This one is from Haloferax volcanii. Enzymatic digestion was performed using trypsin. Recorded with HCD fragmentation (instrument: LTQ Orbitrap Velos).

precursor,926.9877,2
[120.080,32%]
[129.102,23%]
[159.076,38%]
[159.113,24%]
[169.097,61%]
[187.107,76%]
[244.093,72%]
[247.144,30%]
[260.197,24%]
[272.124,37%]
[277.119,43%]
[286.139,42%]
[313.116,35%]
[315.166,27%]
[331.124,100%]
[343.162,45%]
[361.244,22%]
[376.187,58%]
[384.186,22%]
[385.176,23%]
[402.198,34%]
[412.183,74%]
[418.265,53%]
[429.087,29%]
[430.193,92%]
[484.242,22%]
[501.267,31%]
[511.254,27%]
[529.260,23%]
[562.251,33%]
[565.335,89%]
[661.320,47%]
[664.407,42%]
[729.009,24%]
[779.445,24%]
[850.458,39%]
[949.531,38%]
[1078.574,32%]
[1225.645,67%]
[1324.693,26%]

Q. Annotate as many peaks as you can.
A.
y2	260.197
y3	361.244
y4	418.265
y5	565.335
y6	664.407
y8	850.458
y9	949.531
y10	1078.574
y11	1225.645
b2	187.107
b4	315.166
b5	430.193
b6	529.260
y1-H2O	129.102
b2-H2O	169.097
b5-H2O	412.183
b6-H2O	511.254
a2	159.113
a5	402.198
a6	501.267
internal SA	159.076
internal AGD	244.093
internal VF	247.144
internal GDV	272.124
internal FE	277.119
internal VAD	286.139
internal SAGD	331.124
internal AGDV	343.162
internal VFE	376.187
F immonium	120.080

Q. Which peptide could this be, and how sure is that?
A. VSAGDVVFEVADVFGTLK
Estimated confidence: confident

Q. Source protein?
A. Succinylglutamate desuccinylase/aspartoacylase family protein (JK351_07205, A0A8T5CKY7), residues 265 to 282.

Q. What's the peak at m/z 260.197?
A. Ion y2 is the peak at m/z 260.197: the last 2 residues (LK), charge 1+.

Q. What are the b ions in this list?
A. b2, b4, b5 and b6.

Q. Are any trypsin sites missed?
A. Missed cleavages: none.